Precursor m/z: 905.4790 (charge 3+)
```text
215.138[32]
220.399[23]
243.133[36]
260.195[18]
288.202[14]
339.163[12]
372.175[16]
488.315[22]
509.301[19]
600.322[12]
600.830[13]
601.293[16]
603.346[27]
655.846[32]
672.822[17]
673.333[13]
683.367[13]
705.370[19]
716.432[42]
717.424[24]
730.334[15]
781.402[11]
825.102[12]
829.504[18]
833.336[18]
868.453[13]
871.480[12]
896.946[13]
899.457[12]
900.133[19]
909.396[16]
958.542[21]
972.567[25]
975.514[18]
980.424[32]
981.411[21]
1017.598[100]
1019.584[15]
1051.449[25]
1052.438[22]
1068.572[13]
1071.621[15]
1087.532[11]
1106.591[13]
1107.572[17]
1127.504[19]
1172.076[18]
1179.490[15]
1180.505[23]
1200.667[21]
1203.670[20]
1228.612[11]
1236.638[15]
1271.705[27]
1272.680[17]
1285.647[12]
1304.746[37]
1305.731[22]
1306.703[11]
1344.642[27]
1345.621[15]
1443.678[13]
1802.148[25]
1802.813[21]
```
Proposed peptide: LEEMVTRLDQEVAEVDKNIELLK [probable, 90%]
PTMs: none
Molecular formula: C117H200N30O41S
Theoretical neutral mass: 2713.4208 Da
Precursor error: -2.1 ppm
Bond coverage: 10 of 22
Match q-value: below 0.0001
Protein match: Tumor susceptibility gene 101 protein (TSG101, Q99816)
Location: 270-292
Precursor neutral mass: 2713.415 Da
Order not fixed by the main ion series: L1-E2, V5-D9, Q10-E11, D16-L21, L22-K23
Fragment matches: 260.195 y(2), 972.567 y(8), 1071.621 y(9), 1200.667 y(10), 600.830 y(10)++, 1271.705 y(11), 1106.591 y(19)++, 1236.638 y(21)++, 243.133 b(2), 372.175 b(3), 1087.532 b(9), 1344.642 b(11), 672.822 b(11)++, 1443.678 b(12), 215.138 a(2), 899.457 p-H2O+++

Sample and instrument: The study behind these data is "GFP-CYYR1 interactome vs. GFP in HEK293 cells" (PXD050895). The sample was taken from Homo sapiens. Sample conditions: strain: HEK293; material: cell lysate; extract: GFP-Trap affinity pull-down. Proteins were proteolysed with trypsin. MS/MS on Q Exactive HF-X, fragmentation by HCD.